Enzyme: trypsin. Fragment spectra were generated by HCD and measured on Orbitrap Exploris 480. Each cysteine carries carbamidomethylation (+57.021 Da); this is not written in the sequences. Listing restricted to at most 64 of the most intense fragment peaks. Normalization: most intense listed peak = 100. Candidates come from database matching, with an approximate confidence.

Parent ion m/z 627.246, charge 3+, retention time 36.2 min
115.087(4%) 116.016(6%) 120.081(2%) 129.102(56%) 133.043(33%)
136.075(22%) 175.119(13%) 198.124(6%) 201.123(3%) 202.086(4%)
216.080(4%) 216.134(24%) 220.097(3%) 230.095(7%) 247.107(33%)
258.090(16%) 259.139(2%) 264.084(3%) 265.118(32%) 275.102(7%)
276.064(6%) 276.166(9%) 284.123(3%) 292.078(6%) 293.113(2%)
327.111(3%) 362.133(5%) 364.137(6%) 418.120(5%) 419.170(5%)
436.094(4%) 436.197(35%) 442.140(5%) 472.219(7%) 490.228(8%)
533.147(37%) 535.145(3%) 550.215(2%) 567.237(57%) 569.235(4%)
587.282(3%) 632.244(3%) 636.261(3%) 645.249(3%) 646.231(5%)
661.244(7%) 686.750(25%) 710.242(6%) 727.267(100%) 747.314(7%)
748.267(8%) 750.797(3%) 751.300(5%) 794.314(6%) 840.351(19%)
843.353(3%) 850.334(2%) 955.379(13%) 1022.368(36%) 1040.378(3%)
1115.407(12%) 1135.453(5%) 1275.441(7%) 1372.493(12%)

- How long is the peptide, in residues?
  The peptide has 14 residues.

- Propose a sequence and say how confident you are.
  EYSKPCCDLCMCTR
Reliability: 99%

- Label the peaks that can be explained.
  133.043 [Imm-C(cam)]; 136.075 [Imm-Y]; 175.119 [y1+]; 198.124 [internal-SK-H2O]; 216.134 [internal-SK]; 230.095 [internal-PC-CO]; 258.090 [internal-PC]; 259.139 [y2-NH3+]; 264.084 [internal-CM-CO]; 265.118 [a2+]; 275.102 [b2-H2O+]; 276.064 [internal-CD]; 276.166 [y2+]; 284.123 [y4++]; 292.078 [internal-CM]; 293.113 [b2+]; 362.133 [b3-H2O+]; 364.137 [y5++]; 418.120 [internal-PCC]; 419.170 [y3-NH3+]; 436.094 [internal-CCD]; 436.197 [y3+]; 490.228 [b4-H2O+]; 533.147 [internal-PCCD]; 550.215 [y4-NH3+]; 567.237 [y4+]; 587.282 [b5-H2O+]; 646.231 [internal-PCCDL]; 686.750 [y10++]; 710.242 [y5-NH3+]; 727.267 [y5+]; 747.314 [b6-H2O+]; 750.797 [y11++]; 751.300 [y11++ isotope]; 794.314 [y12++]; 840.351 [y6+]; 955.379 [y7+]; 1022.368 [b8-H2O+]; 1040.378 [b8+]; 1115.407 [y8+]; 1135.453 [b9-H2O+]; 1275.441 [y9+]; 1372.493 [y10+]

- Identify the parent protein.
  Bowman-Birk type proteinase inhibitor D-II (P01064, Glycine max), residues 19 to 32; number of other genes with the same peptide: 2.

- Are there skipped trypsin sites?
  It has none.

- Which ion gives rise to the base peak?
  The signal at m/z 727.267 is annotated y5+: the last 5 residues (CMCTR), charge 1+.